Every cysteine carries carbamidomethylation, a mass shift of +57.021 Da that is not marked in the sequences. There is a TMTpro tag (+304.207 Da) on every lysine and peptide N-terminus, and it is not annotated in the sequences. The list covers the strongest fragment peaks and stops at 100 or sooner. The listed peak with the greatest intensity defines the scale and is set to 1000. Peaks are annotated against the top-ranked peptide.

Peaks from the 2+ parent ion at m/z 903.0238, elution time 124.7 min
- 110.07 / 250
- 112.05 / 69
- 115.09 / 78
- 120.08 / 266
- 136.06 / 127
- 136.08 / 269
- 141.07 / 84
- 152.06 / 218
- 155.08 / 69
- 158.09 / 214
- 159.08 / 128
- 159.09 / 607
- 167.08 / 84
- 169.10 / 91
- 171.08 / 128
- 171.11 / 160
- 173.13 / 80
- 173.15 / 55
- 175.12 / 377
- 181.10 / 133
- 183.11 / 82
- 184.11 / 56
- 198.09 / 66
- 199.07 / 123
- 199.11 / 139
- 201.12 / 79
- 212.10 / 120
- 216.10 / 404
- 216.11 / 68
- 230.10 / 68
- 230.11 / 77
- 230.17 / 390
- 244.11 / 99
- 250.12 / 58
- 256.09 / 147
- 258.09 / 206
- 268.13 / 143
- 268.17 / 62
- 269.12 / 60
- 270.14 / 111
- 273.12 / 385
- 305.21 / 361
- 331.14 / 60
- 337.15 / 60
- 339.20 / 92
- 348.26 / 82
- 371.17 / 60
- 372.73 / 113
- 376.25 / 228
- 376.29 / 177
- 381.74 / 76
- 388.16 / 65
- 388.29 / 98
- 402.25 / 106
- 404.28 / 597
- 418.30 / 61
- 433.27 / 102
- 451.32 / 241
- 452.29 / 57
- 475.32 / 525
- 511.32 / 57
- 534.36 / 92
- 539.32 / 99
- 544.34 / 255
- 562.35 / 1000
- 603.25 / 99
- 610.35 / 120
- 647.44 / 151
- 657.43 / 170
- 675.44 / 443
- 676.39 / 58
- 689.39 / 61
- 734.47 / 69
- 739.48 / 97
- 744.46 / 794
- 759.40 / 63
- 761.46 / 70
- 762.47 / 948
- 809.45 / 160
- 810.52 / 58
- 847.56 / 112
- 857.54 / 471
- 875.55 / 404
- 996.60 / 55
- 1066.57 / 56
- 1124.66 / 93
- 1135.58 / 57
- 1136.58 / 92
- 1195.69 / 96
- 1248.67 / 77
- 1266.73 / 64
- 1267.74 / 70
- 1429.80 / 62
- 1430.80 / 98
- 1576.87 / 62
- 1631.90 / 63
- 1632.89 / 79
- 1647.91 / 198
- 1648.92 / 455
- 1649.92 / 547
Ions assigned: {"159.09": "W immonium", "175.12": "y1", "305.21": "whole tag", "136.08": "Y immonium", "376.25": "b1", "158.09": "y1-NH3", "809.45": "b6", "610.35": "b3", "539.32": "b2", "1430.80": "y14 iso1", "739.48": "y7", "1195.69": "y12", "1124.66": "y11", "348.26": "a1", "1267.74": "y13 iso1", "1266.73": "y13", "1429.80": "y14", "810.52": "y8", "511.32": "a2", "1066.57": "b8", "996.60": "y9"}
Assignment: AYAAGAWAPAVALLR (99%)
PTMs: only the fixed ones | Elemental formula: C79[13C]7H134N20[15N]2O20 | Precursor mass error: +0.6 ppm | Explained intensity: 19% | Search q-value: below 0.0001 | Source protein: Prolyl 3-hydroxylase 3 (P3H3, Q8IVL6) | Taxon: Homo sapiens | Precursor neutral mass: 1804.033 Da | Residues whose order the peaks leave open: G5-A6, P9-L14

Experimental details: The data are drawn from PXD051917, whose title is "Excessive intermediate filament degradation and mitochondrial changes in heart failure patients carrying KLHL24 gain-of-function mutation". The analysed material came from Homo sapiens. Proteolysis was carried out with trypsin. Fragmentation: HCD; instrument: Orbitrap Exploris 480.